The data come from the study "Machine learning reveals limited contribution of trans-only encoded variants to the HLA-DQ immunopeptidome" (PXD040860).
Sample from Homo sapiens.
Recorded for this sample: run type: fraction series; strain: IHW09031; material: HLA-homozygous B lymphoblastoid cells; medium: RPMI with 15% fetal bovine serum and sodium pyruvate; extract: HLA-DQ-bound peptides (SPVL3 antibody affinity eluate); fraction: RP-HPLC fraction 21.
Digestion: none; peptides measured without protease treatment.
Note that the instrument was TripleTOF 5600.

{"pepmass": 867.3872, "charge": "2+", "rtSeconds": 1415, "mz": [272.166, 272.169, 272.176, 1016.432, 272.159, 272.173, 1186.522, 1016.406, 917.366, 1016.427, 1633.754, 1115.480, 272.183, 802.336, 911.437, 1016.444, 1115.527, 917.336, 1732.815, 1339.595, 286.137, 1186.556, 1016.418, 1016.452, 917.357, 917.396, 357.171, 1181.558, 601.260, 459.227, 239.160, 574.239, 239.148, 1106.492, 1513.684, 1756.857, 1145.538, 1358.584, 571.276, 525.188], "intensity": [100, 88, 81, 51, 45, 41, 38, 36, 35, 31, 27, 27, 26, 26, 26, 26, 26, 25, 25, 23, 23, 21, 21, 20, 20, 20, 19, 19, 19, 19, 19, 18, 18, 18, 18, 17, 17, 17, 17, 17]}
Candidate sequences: {"FDLGDAVVDGENDDPR": "90%"}
Molecular formula: C72H108N20O30
Theoretical neutral mass: 1732.7540 Da
Mass error: +3.4 ppm
Backbone bonds with an ion: 7 of 15
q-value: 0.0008
Protein: CD99 antigen (CD99, P14209)
Residues: 53-68
Taxon: Homo sapiens
Neutral mass: 1732.760 Da
Order not fixed by the main ion series: F1-L3, G4-D5, G10-D14, P15-R16
Peaks accounted for: 272.173 y(2), 802.336 y(7), 917.357 y(8), 1016.427 y(9), 1115.480 y(10), 1186.522 y(11), 1358.584 y(13), 601.260 b(6)-H2O